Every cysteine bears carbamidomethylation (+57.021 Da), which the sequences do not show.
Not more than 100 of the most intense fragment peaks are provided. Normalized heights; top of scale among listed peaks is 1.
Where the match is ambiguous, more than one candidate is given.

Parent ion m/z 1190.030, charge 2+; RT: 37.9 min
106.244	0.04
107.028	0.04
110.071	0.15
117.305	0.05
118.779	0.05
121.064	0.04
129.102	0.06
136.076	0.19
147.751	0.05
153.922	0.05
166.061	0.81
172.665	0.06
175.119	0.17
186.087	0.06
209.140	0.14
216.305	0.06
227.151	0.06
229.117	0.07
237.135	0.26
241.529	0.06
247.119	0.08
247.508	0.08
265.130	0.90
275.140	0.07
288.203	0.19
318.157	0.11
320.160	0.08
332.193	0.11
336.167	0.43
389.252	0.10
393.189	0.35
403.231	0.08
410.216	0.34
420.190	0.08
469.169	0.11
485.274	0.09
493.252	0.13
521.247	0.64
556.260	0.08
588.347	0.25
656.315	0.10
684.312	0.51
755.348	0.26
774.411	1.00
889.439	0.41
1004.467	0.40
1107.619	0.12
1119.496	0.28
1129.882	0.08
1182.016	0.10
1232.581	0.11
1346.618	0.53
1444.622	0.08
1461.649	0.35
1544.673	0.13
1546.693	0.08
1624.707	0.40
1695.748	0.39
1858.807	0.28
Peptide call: [Formyl]-HVAGQYAYDNLDDDGEAQTLR
Chance of being right: 90%
Runners-up: none found
Modified residues: formylation on the N-terminus | Molecular formula: C100H147N29O39 | Backbone bonds with an ion: 18 of 20 | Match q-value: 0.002 | Measured neutral mass: 2378.045 Da
Annotated peaks: imm(H) at 110.071, imm(Y) at 136.076, b1 at 166.061, y1 at 175.119, internal GQ at 186.087, internal LD at 229.117, a2 at 237.135, b2-H2O at 247.119, b2 at 265.130, y2 at 288.203, b3-H2O at 318.157, b3 at 336.167, y3 at 389.252, b4 at 393.189, internal AGQY at 420.190, a5 at 493.252, b5 at 521.247, y5 at 588.347, a6 at 656.315, b6 at 684.312, b7 at 755.348, y7 at 774.411, y8 at 889.439, y9 at 1004.467, y10 at 1119.496, y11 at 1232.581, y12 at 1346.618, y13-NH3 at 1444.622, y13 at 1461.649, y14 at 1624.707, y15 at 1695.748, y16 at 1858.807

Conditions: The sample analysed here came from Prevotella intermedia ATCC 25611 = DSM 20706. The protease used was trypsin. Instrument for these spectra: Orbitrap Fusion Lumos.